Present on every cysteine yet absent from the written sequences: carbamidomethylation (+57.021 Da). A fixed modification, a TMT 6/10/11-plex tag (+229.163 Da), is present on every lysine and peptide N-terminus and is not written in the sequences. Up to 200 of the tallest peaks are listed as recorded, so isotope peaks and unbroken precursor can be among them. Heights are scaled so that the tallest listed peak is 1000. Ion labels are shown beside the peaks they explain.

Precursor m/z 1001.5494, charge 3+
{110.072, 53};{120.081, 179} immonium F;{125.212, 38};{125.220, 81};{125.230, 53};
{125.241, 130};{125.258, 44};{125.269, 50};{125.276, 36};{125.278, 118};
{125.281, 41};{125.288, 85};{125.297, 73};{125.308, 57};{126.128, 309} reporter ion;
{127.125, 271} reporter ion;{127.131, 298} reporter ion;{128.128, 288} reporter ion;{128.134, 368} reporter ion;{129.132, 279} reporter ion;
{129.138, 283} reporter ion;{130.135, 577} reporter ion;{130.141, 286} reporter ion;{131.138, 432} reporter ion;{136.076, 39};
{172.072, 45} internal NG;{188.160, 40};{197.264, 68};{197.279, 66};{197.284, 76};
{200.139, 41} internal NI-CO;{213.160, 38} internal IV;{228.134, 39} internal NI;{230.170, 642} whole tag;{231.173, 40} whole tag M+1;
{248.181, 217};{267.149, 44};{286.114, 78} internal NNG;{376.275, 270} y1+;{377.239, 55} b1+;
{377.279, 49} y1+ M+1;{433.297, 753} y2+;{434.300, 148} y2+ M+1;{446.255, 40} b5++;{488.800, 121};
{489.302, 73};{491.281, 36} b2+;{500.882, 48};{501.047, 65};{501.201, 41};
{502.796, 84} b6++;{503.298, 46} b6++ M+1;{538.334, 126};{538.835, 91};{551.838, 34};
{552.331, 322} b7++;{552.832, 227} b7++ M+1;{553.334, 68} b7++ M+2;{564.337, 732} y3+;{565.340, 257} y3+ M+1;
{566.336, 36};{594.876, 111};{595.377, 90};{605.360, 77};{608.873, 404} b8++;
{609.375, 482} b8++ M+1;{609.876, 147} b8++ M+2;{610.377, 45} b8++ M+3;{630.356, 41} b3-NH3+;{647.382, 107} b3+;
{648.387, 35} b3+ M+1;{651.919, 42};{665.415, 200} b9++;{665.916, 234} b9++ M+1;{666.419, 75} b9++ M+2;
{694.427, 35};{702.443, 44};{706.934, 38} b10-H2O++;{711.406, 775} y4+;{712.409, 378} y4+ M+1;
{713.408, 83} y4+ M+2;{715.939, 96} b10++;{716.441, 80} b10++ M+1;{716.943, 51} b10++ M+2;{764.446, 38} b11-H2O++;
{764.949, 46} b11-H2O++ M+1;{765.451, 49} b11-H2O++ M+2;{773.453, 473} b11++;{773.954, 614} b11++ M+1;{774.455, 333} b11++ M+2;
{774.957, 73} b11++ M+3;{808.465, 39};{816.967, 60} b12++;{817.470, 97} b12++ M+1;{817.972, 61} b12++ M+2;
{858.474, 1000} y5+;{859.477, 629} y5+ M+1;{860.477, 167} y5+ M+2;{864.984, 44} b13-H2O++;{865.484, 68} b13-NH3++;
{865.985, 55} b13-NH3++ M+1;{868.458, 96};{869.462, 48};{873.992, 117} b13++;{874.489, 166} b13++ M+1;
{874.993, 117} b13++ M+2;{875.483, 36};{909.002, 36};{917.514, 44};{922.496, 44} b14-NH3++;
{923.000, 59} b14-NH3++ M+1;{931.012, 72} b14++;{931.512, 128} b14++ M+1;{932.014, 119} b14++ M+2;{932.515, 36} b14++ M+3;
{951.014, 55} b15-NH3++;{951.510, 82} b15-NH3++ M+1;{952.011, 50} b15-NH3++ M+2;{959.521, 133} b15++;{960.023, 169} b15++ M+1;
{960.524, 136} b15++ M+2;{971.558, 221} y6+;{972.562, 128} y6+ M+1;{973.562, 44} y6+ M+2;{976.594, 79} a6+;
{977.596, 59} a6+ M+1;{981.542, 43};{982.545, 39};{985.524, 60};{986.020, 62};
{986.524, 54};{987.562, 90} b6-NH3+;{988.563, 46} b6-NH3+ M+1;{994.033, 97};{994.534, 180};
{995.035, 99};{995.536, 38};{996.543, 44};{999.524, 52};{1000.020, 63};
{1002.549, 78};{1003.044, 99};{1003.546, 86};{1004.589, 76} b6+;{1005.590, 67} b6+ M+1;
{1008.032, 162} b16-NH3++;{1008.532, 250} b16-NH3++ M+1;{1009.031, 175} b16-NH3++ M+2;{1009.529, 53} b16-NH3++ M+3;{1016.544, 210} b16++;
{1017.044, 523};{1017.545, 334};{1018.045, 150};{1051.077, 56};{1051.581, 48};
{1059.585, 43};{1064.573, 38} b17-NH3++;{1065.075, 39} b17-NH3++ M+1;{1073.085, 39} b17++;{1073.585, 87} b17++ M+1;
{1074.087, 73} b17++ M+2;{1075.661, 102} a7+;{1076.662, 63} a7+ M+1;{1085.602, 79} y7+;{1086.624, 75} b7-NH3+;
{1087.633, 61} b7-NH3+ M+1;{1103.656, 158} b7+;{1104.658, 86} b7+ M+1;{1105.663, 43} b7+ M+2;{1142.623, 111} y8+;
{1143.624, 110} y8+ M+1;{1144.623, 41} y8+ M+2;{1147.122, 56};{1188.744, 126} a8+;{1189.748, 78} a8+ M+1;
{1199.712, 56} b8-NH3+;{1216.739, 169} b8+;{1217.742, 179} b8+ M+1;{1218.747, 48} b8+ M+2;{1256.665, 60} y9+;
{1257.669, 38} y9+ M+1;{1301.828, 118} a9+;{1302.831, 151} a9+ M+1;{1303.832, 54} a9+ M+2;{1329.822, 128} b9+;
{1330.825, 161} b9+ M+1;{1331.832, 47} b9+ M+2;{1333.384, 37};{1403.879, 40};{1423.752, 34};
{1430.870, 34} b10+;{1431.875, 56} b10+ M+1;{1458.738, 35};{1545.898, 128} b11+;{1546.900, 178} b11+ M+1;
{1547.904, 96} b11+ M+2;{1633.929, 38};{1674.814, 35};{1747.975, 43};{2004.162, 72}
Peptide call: FNRPFIVLITDSNNGNIFFMGK (0.99)
Calculated mass: 3001.6254 Da
Precursor mass error: +0.3 ppm
Explained intensity: 80%
Bond coverage: 20 of 21
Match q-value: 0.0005
Protein match: Thyroxine-binding globulin (LOC115553729, A0A8C4ZNP4)
Position in protein: 391-412
Protein's organism: Gadus morhua
Precursor neutral mass: 3001.626 Da

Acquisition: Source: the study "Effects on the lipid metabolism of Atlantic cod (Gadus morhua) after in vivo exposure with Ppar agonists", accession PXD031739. The sample material stems from Gadus morhua. The sample: material: liver. Digest: trypsin. Instrument and fragmentation method: Q Exactive, HCD.